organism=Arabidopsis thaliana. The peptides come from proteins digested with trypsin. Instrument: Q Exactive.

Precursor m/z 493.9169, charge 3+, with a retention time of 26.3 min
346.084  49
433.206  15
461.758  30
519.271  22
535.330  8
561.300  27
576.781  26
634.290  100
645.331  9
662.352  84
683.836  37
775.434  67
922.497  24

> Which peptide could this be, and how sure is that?
- LVDDDFLTKEER | 99%

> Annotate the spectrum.
y10++ 634.29; y5+ 662.35; y6+ 775.43; y11++ 683.84; y7++ 461.76; y4+ 561.30; y9++ 576.78; y7+ 922.50; y8++ 519.27; y3+ 433.21; y5-NH3+ 645.33

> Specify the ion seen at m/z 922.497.
The signal at m/z 922.497 is annotated y7+: the last 7 residues (FLTKEER), charge 1+.

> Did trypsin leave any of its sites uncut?
Number missed: 1, directly after K9.